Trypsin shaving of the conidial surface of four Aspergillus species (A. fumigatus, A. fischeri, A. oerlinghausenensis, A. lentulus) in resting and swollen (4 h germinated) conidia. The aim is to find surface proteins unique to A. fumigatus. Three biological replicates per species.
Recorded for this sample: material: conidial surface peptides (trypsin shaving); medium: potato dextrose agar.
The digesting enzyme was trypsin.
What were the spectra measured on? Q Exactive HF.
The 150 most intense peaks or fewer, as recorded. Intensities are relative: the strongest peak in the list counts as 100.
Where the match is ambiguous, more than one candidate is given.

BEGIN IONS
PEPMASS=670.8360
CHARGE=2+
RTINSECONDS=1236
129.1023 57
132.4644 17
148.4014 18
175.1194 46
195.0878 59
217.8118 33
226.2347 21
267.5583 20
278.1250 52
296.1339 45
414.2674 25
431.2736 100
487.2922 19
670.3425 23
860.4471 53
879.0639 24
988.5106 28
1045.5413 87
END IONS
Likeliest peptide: SAHGQGSVADAGKR - 90%
Monoisotopic mass: 1339.6593 Da; Precursor error: -1.4 ppm; Matched intensity: 65%; Backbone bonds with an ion: 5 of 13; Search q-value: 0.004; Termini: one end was not made by the enzyme
Annotation: y1 175.1194 | HG internal 195.0878 | b3-H2O 278.1250 | b3 296.1339 | y4 431.2736 | y9 860.4471 | y10 988.5106 | y11 1045.5413